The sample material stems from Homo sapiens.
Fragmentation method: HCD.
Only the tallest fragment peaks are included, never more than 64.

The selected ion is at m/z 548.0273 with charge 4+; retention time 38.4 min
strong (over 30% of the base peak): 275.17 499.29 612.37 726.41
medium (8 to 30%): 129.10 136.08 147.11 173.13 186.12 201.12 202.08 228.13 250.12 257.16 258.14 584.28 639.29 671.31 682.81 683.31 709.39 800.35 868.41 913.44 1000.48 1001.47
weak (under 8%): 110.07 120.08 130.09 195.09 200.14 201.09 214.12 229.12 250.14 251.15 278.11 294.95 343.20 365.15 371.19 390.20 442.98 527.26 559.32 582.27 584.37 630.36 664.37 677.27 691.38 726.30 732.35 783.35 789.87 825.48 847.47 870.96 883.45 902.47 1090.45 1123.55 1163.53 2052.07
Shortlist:
1. KAEGLINVSNYSLESGHDQK, firm
Modifications: none
Chemical formula: C93H149N27O34
Monoisotopic mass: 2188.0760 Da
Mass error: +1.9 ppm
Bonds covered: 14 of 19
Protein: Connector enhancer of kinase suppressor of ras 1 (CNKSR1, Q969H4)
Position in protein: 446-465
Order not fixed by the main ion series: K1-A2, E3-L5, Y11-S12, G16-H17
Peak assignments:
- 147.11: y1
- 275.17: y2
- 390.20: y3
- 584.28: y5
- 671.31: y6
- 800.35: y7
- 913.44: y8
- 1163.53: y10
- 582.27: y10++
- 639.29: y11++
- 682.81: y12++
- 732.35: y13++
- 200.14: b2
- 499.29: b5
- 612.37: b6
- 726.41: b7
- 825.48: b8
- 129.10: y1-H2O
- 130.09: y1-NH3
- 257.16: y2-H2O
- 258.14: y2-NH3
- 709.39: b7-NH3
- 173.13: int. SL-CO
- 186.12: int. NV-CO
- 195.09: int. GH
- 201.09: int. AE
- 201.12: int. SL
- 202.08: int. SN
- 214.12: int. NV
- 228.13: int. IN
- 250.12: int. NY-CO
- 278.11: int. NY
- 365.15: int. SNY
- 371.19: int. AEGL
- 110.07: imm H
- 136.08: imm Y
- 683.31: y12++ isotope